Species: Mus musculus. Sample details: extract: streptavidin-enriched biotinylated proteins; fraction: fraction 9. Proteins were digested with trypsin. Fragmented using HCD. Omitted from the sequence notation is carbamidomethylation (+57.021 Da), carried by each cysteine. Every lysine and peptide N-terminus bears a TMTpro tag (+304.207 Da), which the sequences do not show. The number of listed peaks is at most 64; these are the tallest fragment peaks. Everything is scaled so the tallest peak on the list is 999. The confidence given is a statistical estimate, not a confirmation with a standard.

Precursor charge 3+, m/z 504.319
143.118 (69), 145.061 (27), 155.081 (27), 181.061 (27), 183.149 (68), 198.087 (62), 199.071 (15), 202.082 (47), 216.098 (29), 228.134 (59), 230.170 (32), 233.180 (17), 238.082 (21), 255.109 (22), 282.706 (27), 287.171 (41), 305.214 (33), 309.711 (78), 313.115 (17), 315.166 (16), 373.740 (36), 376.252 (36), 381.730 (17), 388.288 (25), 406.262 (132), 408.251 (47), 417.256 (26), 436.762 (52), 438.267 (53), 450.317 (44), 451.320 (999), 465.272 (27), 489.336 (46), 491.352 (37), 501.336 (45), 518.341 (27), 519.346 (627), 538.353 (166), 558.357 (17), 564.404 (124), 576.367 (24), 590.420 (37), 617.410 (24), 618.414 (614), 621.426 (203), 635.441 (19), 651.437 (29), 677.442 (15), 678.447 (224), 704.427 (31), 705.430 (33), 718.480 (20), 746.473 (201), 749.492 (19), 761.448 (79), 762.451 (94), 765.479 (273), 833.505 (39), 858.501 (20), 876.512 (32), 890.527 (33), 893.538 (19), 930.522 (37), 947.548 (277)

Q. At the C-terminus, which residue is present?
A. K = lysine.

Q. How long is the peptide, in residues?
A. It has 9 residues.

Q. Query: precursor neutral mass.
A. From (m/z − 1.00728) × 3 we get 1509.935 Da.

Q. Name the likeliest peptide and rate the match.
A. TIVQSGGIK (confidence 99%)

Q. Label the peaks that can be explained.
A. 451.320 -> y1 +K, 564.404 -> y2 +I, 282.706 -> y2^2, 621.426 -> y3 +G, 678.447 -> y4 +G, 765.479 -> y5 +S, 893.538 -> y6 +Q, 406.262 -> b1 +T, 519.346 -> b2 +I, 618.414 -> b3 +V, 746.473 -> b4 +Q, 833.505 -> b5 +S, 890.527 -> b6 +G, 947.548 -> b7 +G, 876.512 -> y6-NH3, 438.267 -> y6-H2O^2, 501.336 -> b2-H2O, 930.522 -> b7-NH3, 491.352 -> a2, 590.420 -> a3, 718.480 -> a4, 145.061 -> int(SG), 198.087 -> int(QS-H2O), 202.082 -> int(SGG), 216.098 -> int(QS), 228.134 -> int(VQ), 315.166 -> int(VQS), 305.214 -> whole tag

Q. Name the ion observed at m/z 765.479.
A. You are looking at y5 at m/z 765.479, which corresponds to the last 5 residues (SGGIK), charge 1+.

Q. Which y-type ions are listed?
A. y1, y2, y3, y4, y5 and y6.

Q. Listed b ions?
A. b1, b2, b3, b4, b5, b6 and b7.

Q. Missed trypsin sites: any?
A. Count: 0.